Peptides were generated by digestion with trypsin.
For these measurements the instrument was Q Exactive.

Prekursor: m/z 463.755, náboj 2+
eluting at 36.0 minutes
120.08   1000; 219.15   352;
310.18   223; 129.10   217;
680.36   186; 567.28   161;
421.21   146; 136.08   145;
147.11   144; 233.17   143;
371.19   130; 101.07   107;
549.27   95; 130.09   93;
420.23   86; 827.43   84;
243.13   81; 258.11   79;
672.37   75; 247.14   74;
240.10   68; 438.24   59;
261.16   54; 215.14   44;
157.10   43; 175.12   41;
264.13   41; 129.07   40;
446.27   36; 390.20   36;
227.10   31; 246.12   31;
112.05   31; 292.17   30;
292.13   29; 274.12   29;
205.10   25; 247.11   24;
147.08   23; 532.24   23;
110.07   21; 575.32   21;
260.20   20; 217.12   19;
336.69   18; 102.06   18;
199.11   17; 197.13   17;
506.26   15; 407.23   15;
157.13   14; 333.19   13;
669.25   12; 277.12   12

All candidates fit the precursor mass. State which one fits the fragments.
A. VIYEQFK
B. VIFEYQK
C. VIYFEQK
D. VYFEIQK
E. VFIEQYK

E, sequence VFIEQYK.

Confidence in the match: 99%
Peak identities: 102.06 -> E immonium; 120.08 -> F immonium; 129.10 -> y1-H2O; 130.09 -> y1-NH3; 136.08 -> Y immonium; 147.11 -> y1; 215.14 -> IE-CO internal; 219.15 -> a2; 233.17 -> FI-CO internal; 240.10 -> EQ-H2O internal; 243.13 -> IE internal; 247.14 -> b2; 258.11 -> EQ internal; 261.16 -> FI internal; 264.13 -> QY-CO internal; 292.13 -> QY internal; 292.17 -> y2-H2O; 310.18 -> y2; 371.19 -> IEQ internal; 390.20 -> FIE internal; 420.23 -> y3-H2O; 421.21 -> y3-NH3; 438.24 -> y3; 549.27 -> y4-H2O; 567.28 -> y4; 680.36 -> y5; 827.43 -> y6